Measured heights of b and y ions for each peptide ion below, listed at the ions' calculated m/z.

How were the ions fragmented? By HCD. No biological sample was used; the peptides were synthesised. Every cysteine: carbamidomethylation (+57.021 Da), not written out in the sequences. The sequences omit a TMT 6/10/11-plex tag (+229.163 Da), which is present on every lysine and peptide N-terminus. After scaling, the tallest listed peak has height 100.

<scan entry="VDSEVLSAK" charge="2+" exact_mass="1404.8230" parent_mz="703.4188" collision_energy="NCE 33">
<moz>329.239 376.276 444.266 447.313 531.298 534.345 647.429 660.340 746.497 759.409 872.493 875.540 959.525 962.572 1030.562 1077.599</moz>
<ab>48 48 100 31 16 69 55 66 44 66 56 14 33 82 16 65</ab>
<assignment>"b1" "y1" "b2" "y2" "b3" "y3" "y4" "b4" "y5" "b5" "b6" "y6" "b7" "y7" "b8" "y8"</assignment>
</scan>

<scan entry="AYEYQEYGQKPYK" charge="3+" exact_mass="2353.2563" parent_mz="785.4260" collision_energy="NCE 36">
<moz>301.207 318.700 376.276 464.271 497.328 539.339 561.358 589.869 593.313 636.392 671.400 735.922 756.377 799.951 859.943 881.482 884.435 946.004 990.001 993.650 1013.478 1027.535 1121.708 1176.541 1178.730 1233.562 1341.793 1361.621 1470.836 1718.879</moz>
<ab>28 1 29 16 16 7 8 15 35 100 29 11 17 8 43 19 20 12 5 11 33 19 2 12 12 9 7 12 3 2</ab>
<assignment>"b1" "y3²⁺" "y1" "b2" "y4²⁺" "y2" "y5²⁺" "y6²⁺" "b3" "y3" "y7²⁺" "y8²⁺" "b4" "y9²⁺" "b10²⁺" "y10²⁺" "b5" "y11²⁺" "b12²⁺" "y4" "b6" "y12²⁺" "y5" "b7" "y6" "b8" "y7" "b9" "y8" "b10"</assignment>
</scan>

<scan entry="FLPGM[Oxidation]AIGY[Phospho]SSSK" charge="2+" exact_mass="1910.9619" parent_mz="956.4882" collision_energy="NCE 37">
<moz>376.276 377.239 463.308 490.323 550.340 587.375 637.372 644.397 711.831 768.373 791.432 862.469 880.401 937.423 975.553 1050.507 1121.544 1422.654</moz>
<ab>18 100 13 82 11 2 13 7 2 1 3 3 4 24 2 9 8 4</ab>
<assignment>"y1" "b1" "y2" "b2" "y3" "b3" "y4" "b4" "y11²⁺" "y12²⁺" "b5" "b6" "y5" "y6" "b7" "y7" "y8" "y11"</assignment>
</scan>

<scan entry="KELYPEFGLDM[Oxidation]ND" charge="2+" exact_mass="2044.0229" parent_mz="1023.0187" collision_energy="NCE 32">
<moz>248.088 395.123 510.150 587.428 609.860 623.234 680.256 683.395 711.905 716.471 768.447 825.961 827.324 829.555 899.479 956.500 992.618 1053.419 1089.671 1216.483 1218.714 1365.782 1422.803 1535.887 1650.914</moz>
<ab>18 21 11 25 52 2 4 29 59 42 21 87 6 60 6 4 100 10 2 1 20 8 8 4 2</ab>
<assignment>"y2" "y3" "y4" "b1" "b6²⁺" "y5" "y6" "b7²⁺" "b8²⁺" "b2" "b9²⁺" "b10²⁺" "y7" "b3" "b11²⁺" "b12²⁺" "b4" "y9" "b5" "y10" "b6" "b7" "b8" "b9" "b10"</assignment>
</scan>

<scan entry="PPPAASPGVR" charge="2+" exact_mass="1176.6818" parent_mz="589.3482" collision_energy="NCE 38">
<moz>175.119 327.223 331.209 377.714 424.276 426.240 428.262 515.294 586.331 592.366 657.368 663.403 750.435 754.421 851.473 904.509</moz>
<ab>50 12 2 2 2 9 16 6 4 10 3 18 37 27 100 12</ab>
<assignment>"y1" "b1" "y3" "y8²⁺" "b2" "y9²⁺" "y4" "y5" "y6" "b4" "y7" "b5" "b6" "y8" "y9" "b8"</assignment>
</scan>